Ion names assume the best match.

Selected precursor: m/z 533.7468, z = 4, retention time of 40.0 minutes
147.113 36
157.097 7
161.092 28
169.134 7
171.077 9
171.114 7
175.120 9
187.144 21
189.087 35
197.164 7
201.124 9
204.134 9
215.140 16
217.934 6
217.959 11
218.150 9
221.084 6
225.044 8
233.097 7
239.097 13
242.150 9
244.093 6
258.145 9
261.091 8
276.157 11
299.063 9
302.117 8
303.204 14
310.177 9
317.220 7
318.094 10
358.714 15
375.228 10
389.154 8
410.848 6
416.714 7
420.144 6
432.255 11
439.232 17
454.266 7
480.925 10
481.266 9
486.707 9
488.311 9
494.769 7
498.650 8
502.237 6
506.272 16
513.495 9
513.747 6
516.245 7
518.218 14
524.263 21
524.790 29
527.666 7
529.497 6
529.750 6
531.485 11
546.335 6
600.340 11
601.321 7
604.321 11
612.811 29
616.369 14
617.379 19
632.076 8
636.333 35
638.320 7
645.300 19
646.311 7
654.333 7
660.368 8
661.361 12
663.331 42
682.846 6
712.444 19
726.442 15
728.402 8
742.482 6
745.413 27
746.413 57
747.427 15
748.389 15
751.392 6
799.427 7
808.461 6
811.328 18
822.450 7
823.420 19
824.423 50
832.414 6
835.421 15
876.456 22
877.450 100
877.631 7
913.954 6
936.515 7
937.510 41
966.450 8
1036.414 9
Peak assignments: 147.113 y(1), 204.134 y(2), 258.145 b(4)-18^2+, 303.204 y(3), 518.218 b(8)-18^2+, 529.497 precursor-17^4+, 529.750 precursor-17^4+ iso1, 645.300 b(5)-17, 661.361 y(6), 748.389 y(7), 835.421 y(8), 966.450 y(9), 1036.414 b(8)-17
Leading candidate: QFRTEM(ox)EDLMSSKDDVGK (highly likely)
Chemical formula: C87H142N24O34S2 | Mass error: +0.9 ppm | Explained intensity: 12% | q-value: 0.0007 | Protein match: Myosin-9 (Myh9, Q8VDD5) | Location: 1501-1518 | Protein's organism: Mus musculus | Order not shown by the fragments: Q1-L9, K13-D15
Probably mixed in: STMEQLVEK [z=2] - 189.087 b(2), 276.157 y(2), 375.228 y(3), 488.311 y(4), 616.369 y(5), 745.413 y(6), 876.456 y(7)

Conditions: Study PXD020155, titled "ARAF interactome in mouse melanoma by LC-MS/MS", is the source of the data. Sample: Mus musculus. Sample details: strain: NRAS-mutated mouse melanoma cells; material: cultured melanoma cells; medium: HAM F-12 with 10% fetal bovine serum; extract: anti-ARAF immunoprecipitation, on-bead tryptic digest. The proteins had been digested by trypsin. Tandem mass spectra were obtained on Q Exactive HF-X by means of HCD fragmentation.